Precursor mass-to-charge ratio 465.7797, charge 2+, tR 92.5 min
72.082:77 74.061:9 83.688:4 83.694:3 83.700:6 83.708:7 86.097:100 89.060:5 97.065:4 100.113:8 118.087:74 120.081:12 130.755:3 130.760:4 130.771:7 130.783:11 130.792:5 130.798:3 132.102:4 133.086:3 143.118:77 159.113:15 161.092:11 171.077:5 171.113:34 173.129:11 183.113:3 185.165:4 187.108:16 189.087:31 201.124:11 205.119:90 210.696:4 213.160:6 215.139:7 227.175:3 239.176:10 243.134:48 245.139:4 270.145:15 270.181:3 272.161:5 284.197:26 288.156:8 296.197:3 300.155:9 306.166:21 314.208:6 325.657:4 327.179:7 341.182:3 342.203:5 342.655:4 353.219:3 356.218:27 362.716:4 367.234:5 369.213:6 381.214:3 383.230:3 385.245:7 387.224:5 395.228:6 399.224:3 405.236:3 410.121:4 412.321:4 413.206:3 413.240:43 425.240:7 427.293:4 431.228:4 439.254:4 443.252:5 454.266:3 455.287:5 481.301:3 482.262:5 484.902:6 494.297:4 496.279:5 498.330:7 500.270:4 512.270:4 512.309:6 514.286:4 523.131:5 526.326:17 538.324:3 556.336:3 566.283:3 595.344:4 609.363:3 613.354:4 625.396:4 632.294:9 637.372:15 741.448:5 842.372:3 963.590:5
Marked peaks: 72.08 imm(V), 74.06 imm(T), 86.10 imm(L/I), 118.09 y(1), 143.12 a(2), 161.09 int. TS-CO, 171.08 int. TS-H2O, 171.11 b(2), 173.13 int. VT-CO, 183.11 int. VT-H2O, 185.17 int. IV-CO, 187.11 y(2)-H2O, 189.09 int. TS, 201.12 int. VT, 205.12 y(2), 213.16 int. IV, 215.14 int. LE-CO, 227.18 int. LL, 243.13 int. LE, 284.20 b(3), 288.16 y(3)-H2O, 296.20 int. IVT-H2O, 306.17 y(3), 314.21 int. IVT, 342.20 int. EIV, 356.22 int. LLE, 385.25 a(4), 387.22 y(4)-H2O, 395.23 b(4)-H2O, 405.24 y(4), 413.24 b(4), 443.25 int. EIVT, 455.29 int. LEIV, 498.33 a(5), 526.33 b(5), 625.40 b(6)
Peptide call: GLLEIVTSV [very strong]
Modified residues: none | Chemical formula: C42H75N9O14 | Explained intensity: 71% | Species: Homo sapiens | Precursor neutral mass: 929.545 Da | Order not shown by the fragments: G1-L2

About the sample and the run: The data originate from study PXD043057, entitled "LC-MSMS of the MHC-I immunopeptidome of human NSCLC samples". Sample from Homo sapiens. Recorded for this sample: material: lung tumor tissue; clinical group: non-small cell lung carcinoma; extract: MHC class I immunoprecipitation (W6/32), eluted peptides. The peptides went into the measurement without being digested by a protease. MS/MS acquired on orbitrap.